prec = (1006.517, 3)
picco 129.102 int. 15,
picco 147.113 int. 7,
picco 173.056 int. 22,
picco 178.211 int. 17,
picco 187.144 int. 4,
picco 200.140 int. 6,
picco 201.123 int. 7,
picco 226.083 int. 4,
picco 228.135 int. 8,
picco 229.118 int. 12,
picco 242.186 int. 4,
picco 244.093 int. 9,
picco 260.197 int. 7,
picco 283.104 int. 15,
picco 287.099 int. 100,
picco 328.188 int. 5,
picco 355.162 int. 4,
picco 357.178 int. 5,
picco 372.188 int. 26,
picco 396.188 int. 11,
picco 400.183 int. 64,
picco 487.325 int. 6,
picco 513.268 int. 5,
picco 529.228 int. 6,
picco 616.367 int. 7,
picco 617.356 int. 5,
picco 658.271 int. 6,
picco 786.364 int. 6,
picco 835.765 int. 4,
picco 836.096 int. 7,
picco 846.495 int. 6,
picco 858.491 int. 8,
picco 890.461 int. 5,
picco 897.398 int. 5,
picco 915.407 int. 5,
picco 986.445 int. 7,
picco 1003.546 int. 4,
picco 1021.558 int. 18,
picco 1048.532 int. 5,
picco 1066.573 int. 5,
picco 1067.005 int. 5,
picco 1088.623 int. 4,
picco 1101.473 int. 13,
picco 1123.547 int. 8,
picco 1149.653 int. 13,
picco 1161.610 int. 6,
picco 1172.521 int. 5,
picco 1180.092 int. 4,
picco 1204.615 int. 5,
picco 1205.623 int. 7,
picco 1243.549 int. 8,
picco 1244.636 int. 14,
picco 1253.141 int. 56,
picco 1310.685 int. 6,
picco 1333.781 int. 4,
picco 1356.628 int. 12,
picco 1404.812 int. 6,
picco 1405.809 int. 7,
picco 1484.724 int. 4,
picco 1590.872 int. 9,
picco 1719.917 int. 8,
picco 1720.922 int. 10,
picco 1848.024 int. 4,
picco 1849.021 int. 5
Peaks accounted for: y1 +K = 147.113, y2 +L = 260.197, y3^2+ +I = 187.144, y4 +N = 487.325, y5 +E = 616.367, y7 +LE = 858.491, y8 +Y = 1021.558, y9 +K = 1149.653, y11 +AI = 1333.781, y12 +A = 1404.812, y14 +AD = 1590.872, y15 +E = 1719.917, y16 +K = 1848.024, y21^2+ = 1204.615, y22^2+ +P = 1253.141, y1-H2O = 129.102, y2-H2O = 242.186, y8-H2O = 1003.546, y22-NH3^2+ = 1244.636, internal-ENI = 357.178, internal-PSTN = 400.183, internal-PSTNE = 529.228, internal-PSTNEE = 658.271, y12 isotope = 1405.809, y15 isotope = 1720.922, y16 isotope = 1849.021
Best hit: (ac)-EN(deam)LIPSTNEEKEADAAIKYLEENILK
Assignment confidence: firm, 99%
Elemental formula: C132H213N31O49 | Matched intensity: 43% | Residues the ladder does not order: E1-I4, S6-E10, A13-D14, A16-I17, L20-E21

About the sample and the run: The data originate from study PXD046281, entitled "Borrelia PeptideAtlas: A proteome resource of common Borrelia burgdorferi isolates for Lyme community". Sample: Borreliella burgdorferi.